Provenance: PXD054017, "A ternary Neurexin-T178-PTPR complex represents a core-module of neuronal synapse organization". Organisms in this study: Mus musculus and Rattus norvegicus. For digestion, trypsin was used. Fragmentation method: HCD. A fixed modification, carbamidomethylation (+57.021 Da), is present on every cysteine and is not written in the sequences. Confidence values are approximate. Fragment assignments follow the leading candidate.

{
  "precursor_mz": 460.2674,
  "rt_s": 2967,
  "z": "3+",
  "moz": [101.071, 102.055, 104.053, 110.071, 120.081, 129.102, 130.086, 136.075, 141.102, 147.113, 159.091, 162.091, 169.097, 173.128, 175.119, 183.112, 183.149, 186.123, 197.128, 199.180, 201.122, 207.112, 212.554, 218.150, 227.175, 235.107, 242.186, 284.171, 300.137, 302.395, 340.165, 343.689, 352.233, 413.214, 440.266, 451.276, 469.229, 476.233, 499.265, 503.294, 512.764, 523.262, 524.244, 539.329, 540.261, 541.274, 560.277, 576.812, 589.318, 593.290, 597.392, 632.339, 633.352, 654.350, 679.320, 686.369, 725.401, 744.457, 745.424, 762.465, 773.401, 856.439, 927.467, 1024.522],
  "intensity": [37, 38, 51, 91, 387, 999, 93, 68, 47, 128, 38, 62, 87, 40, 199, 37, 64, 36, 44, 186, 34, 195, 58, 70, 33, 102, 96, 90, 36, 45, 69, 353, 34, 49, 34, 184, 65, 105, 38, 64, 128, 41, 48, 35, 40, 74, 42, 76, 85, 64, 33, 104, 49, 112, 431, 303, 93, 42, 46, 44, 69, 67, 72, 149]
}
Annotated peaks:
129.102 y1-H2O
207.112 y3²⁺
199.180 a2
1024.522 y9
512.764 y9²⁺
147.113 y1
654.350 y5
130.086 y1-NH3
725.401 y6
110.071 H immonium
284.171 y2
576.812 y10²⁺
541.274 y4
927.467 y8
218.150 b4-NH3²⁺
856.439 y7
104.053 M immonium
413.214 y3
633.352 y11²⁺
524.244 y4-NH3
523.262 y4-H2O
102.055 E immonium
101.071 Q immonium
300.137 PAM internal
227.175 b2
Top hit: ILKPAMALQEHK 99%
Mods: none
Share of listed intensity explained: 45%
Cleavages seen: 11 of 11
Observed mass: 1377.780 Da